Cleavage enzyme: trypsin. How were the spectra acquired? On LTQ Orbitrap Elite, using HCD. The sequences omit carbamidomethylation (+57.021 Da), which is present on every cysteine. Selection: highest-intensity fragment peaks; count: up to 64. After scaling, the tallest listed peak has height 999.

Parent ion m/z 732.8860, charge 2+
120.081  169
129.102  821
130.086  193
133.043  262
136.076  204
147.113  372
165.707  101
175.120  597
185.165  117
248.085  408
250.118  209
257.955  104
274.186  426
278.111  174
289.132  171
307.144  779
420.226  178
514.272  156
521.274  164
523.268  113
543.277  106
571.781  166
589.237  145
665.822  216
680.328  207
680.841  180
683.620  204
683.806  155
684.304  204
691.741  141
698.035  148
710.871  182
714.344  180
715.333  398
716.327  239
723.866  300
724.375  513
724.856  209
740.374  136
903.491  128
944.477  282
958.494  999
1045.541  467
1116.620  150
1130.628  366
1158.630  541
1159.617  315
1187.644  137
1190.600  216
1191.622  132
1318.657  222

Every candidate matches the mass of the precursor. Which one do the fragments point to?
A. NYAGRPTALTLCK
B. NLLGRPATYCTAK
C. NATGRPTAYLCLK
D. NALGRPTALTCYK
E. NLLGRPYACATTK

(A)

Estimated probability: 0.99
Identified fragments: y1 = 147.113 | y2 = 307.144 | y3 = 420.226 | y4 = 521.274 | y8 = 903.491 | y10 = 1116.620 | y11 = 1187.644 | b2 = 278.111 | b9 = 944.477 | b10 = 1045.541 | b10^2 = 523.268 | b11 = 1158.630 | b12 = 1318.657 | y1-18 = 129.102 | y1-17 = 130.086 | y2-18 = 289.132 | b10-18^2 = 514.272 | a2 = 250.118 | a11 = 1130.628 | prec-18^2 = 723.866 | prec-17^2 = 724.375 | C(cam) immonium = 133.043 | Y immonium = 136.076